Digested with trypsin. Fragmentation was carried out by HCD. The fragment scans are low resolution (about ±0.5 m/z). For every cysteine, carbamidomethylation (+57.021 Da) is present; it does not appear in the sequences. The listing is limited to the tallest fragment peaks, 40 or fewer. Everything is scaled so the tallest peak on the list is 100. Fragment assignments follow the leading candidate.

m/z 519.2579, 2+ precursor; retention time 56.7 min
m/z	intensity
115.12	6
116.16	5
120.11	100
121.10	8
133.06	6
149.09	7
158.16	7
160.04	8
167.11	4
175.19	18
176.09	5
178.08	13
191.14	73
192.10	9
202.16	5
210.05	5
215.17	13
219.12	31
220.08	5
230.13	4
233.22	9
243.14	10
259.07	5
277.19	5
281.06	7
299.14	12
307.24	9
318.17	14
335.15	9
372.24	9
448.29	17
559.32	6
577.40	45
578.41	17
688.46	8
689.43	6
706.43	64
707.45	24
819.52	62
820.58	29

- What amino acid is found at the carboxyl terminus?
  Arginine (R).

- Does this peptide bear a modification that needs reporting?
  Modifications to report: none.

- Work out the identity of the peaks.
  - 175.19: y(1) +R
- 335.15: y(2) +C
- 448.29: y(3) +I
- 577.40: y(4) +E
- 706.43: y(5) +E
- 819.52: y(6) +L
- 219.12: b(2) +AF
- 158.16: y(1)-17
- 318.17: y(2)-17
- 559.32: y(4)-18
- 688.46: y(5)-18
- 202.16: b(2)-17
- 191.14: a(2)
- 120.11: imm. F
- 578.41: y(4)+i
- 707.45: y(5)+i
- 820.58: y(6)+i

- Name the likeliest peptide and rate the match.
  AFLEEICR
Match confidence: confident